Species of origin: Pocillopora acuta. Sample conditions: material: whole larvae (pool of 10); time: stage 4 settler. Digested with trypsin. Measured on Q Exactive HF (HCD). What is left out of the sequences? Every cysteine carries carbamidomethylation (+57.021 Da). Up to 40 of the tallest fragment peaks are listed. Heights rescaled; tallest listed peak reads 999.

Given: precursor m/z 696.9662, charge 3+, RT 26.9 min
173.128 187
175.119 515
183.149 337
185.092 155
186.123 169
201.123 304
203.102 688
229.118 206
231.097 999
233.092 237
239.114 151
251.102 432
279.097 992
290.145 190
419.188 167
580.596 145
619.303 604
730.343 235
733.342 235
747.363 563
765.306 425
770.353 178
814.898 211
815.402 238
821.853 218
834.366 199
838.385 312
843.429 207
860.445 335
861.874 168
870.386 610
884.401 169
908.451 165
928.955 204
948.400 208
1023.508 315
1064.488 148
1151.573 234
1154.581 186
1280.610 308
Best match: YDAPINENSHNWYM[+15.9949]YR (prob. 90%)
Mods: oxidation on M14; Chemical formula: C93H125N25O29S; Theoretical neutral mass: 2087.8796 Da; Mass error: -1.3 ppm; Share of listed intensity explained: 34%; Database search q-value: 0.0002; Observed mass: 2087.877 Da; Order taken from the database: Y1-D2, N6-H10, W12-Y15
Assigned peaks:
173.128 187 ?
175.119 515 y1
183.149 337 ?
185.092 155 ?
186.123 169 ?
201.123 304 ?
203.102 688 ?
229.118 206 ?
231.097 999 ?
233.092 237 ?
239.114 151 ?
251.102 432 a2
279.097 992 b2
290.145 190 ?
419.188 167 ?
580.596 145 ?
619.303 604 ?
730.343 235 ?
733.342 235 ?
747.363 563 ?
765.306 425 y11(2+)
770.353 178 ?
814.898 211 ?
815.402 238 ?
821.853 218 y12(2+)
834.366 199 y5
838.385 312 y13-CH4SO(2+)
843.429 207 ?
860.445 335 ?
861.874 168 y13-NH3(2+)
870.386 610 y13(2+)
884.401 169 y6-CH4SO
908.451 165 ?
928.955 204 ?
948.400 208 y6
1023.508 315 ?
1064.488 148 ?
1151.573 234 ?
1154.581 186 ?
1280.610 308 ?